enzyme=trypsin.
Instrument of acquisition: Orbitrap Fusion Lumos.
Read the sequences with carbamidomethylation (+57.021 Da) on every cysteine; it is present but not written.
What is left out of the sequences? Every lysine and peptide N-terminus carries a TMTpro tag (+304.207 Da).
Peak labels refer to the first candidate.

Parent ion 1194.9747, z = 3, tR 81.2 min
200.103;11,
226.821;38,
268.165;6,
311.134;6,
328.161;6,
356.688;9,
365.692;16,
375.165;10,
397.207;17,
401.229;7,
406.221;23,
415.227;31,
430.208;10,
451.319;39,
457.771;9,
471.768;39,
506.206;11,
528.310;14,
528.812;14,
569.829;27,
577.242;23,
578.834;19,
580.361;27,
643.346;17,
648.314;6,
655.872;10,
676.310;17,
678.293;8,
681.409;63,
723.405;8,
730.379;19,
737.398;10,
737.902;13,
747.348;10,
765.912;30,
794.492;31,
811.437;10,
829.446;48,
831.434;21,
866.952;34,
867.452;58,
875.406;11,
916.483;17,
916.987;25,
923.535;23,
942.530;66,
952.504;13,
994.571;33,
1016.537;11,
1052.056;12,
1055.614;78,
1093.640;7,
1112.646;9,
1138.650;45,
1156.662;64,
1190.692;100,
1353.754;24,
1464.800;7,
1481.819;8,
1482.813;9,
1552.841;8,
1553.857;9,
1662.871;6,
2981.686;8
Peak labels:
| m/z | ion |
|---|---|
| 451.319 | y1 |
| 580.361 | y2 |
| 681.409 | y3 |
| 794.492 | y4 |
| 923.535 | y5 |
| 994.571 | y6 |
| 1093.640 | y7 |
| 1190.692 | y8 |
| 1353.754 | y9 |
| 1481.819 | y10 |
| 1552.841 | y11 |
| 643.346 | b3 |
| 730.379 | b4 |
| 365.692 | b4^2 |
| 829.446 | b5 |
| 415.227 | b5^2 |
| 942.530 | b6 |
| 471.768 | b6^2 |
| 1055.614 | b7 |
| 528.310 | b7^2 |
| 1156.662 | b8 |
| 578.834 | b8^2 |
| 655.872 | b10^2 |
| 737.398 | b11^2 |
| 765.912 | b12^2 |
| 831.434 | b13^2 |
| 866.952 | b14^2 |
| 916.483 | b15^2 |
| 1464.800 | y10-NH3 |
| 356.688 | b4-H2O^2 |
| 811.437 | b5-H2O |
| 406.221 | b5-H2O^2 |
| 1138.650 | b8-H2O |
| 569.829 | b8-H2O^2 |
| 200.103 | int(AQ) |
| 268.165 | int(PVA) |
| 328.161 | int(QAQ) |
| 375.165 | int(PGYG) |
| 397.207 | int(PVAE) |
| 506.206 | int(PGYGM) |
| 577.242 | int(PGYGMA) |
| 528.812 | b7^2 M+1 |
| 737.902 | b11^2 M+1 |
| 867.452 | b14^2 M+1 |
| 916.987 | b15^2 M+1 |
| 1482.813 | y10 M+1 |
| 1553.857 | y11 M+1 |
Proposed peptide: NSHSVIITPGYGMAVAQAQYPVAEITEK 99%
Modified residues: only the fixed ones
Formula: C148[13C]14H258N36[15N]4O48S
Calculated monoisotopic mass: 3581.9049 Da
Mass error: -0.7 ppm
Intensity explained: 87%
Cleavages seen: 23 of 27
Residues whose order the peaks leave open: N1-H3, P9-G10, A16-Q17